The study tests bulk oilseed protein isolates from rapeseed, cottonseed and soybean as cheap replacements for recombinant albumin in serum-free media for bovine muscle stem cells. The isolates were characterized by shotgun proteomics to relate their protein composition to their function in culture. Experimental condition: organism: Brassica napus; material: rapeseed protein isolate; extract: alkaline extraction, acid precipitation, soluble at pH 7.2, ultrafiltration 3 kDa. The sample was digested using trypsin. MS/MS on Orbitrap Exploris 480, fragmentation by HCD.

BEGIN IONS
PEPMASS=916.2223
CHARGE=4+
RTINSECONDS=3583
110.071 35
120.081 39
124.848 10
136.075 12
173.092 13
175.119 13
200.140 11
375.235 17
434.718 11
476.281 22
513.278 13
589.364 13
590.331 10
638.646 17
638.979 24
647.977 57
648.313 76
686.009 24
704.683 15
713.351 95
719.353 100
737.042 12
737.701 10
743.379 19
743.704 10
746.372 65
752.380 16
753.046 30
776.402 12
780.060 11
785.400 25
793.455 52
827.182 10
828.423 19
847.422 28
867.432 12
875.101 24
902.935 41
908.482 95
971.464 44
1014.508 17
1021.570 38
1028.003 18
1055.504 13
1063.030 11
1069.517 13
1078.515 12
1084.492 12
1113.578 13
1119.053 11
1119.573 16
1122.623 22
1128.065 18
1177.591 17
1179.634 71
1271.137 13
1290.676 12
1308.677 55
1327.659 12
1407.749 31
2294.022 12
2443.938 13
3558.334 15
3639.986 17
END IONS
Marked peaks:
175.119 y(1)
375.235 y(3)
476.281 y(4)
589.364 y(5)
793.455 y(7)
908.482 y(8)
1021.570 y(9)
1122.623 y(10)
1179.634 y(11)
1308.677 y(12)
1407.749 y(13)
513.278 b(4)
867.432 b(7)
1014.508 b(8)
1113.578 b(9)
1327.659 b(11)
902.935 b(15)²⁺
971.464 b(16)²⁺
647.977 b(16)³⁺
1028.003 b(17)²⁺
719.353 b(18)³⁺
1128.065 b(19)²⁺
752.380 b(19)³⁺
1177.591 b(20)²⁺
785.400 b(20)³⁺
828.423 b(21)³⁺
847.422 b(22)³⁺
1290.676 y(12)-H2O
1069.517 b(18)-H2O²⁺
1119.053 b(19)-H2O²⁺
110.071 immonium H
120.081 immonium F
648.313 b(16)³⁺ iso1
Suggested sequence: RQEVPQEFVVDHPNEHITVVEGTIDGFLTSLR
Estimated probability: 0.99
Formula: C162H253N45O52; Monoisotopic mass: 3660.8536 Da; Bonds covered: 20 of 31; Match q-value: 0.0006; Neutral mass: 3660.860 Da; Order taken from the database: R1-V4, P5-E7, V10-D11, H12-E15, G26-F27, S30-L31